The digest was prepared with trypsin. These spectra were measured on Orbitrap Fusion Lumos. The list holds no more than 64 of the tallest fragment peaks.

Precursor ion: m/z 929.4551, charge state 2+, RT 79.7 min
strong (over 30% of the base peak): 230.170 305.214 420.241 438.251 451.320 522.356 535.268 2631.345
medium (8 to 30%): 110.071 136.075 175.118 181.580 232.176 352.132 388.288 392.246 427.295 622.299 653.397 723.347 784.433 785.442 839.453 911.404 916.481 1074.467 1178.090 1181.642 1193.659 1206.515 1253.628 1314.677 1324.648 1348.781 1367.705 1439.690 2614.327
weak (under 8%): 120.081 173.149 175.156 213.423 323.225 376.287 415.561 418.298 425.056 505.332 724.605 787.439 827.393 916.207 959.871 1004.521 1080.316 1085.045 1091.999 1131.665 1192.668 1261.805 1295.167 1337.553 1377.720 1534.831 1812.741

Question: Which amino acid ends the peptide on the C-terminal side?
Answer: Lysine [K].

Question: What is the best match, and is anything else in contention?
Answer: [+304.2071]-DN[+0.9840]STMGYMMAK[+304.2071] [99%]

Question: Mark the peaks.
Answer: y1 (451.320), y2 (522.356), y3 (653.397), y4 (784.433), y6 (1004.521), b1 (420.241), b2 (535.268), b3 (622.299), b4 (723.347), b6 (911.404), b7 (1074.467), y2-NH3 (505.332), a1 (392.246), int(MGY) (352.132), imm(Y) (136.075), intact tag (305.214)

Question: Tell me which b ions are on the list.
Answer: b1, b2, b3, b4, b6 and b7.

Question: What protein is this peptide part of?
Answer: Heat shock protein HSP 90-beta (Hsp90ab1, P11499), residues 613 to 623.